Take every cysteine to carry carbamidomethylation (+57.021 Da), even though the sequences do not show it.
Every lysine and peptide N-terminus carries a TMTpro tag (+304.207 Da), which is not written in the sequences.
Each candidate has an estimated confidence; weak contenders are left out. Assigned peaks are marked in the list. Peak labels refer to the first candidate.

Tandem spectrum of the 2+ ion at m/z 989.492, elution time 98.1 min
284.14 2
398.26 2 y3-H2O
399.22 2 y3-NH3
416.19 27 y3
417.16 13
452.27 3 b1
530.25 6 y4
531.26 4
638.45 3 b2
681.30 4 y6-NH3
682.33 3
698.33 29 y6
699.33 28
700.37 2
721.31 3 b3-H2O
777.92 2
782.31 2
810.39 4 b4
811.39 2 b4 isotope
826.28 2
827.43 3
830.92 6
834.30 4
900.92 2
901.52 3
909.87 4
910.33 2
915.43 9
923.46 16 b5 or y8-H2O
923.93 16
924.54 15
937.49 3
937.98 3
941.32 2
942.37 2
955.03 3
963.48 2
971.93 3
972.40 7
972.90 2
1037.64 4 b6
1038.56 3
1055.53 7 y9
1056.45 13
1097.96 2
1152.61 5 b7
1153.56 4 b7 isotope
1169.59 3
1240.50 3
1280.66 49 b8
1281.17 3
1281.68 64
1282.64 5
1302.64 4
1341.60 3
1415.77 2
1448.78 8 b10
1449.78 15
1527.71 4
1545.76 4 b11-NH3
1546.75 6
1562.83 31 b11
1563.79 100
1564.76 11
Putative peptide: FWTAINDQPANPWN
Confidence: very strong, 99%
Alternatives: none
Theoretical neutral mass: 1976.9706 Da | Matched intensity: 35% | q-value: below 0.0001 | Source protein: Flagellar hook-length control protein FliK (KY5_7610, A0A291QM47) | Protein positions: 165-178 | Organism: Streptomyces formicae | Order taken from the database: T3-A4, P9-A10, P12-N14

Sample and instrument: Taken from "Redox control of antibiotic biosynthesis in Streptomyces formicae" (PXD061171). The sample analysed here came from Streptomyces formicae. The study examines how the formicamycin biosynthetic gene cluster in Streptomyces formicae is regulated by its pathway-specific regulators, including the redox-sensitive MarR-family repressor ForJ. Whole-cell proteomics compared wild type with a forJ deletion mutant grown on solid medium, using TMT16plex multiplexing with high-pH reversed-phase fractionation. Sample details: material: whole-cell biomass; medium: SFM agar; time: 5 days growth. Proteolytic enzyme: trypsin. Instrument: Orbitrap Eclipse (fragmentation by CID). MS2 resolution: low (0.5 m/z tolerance).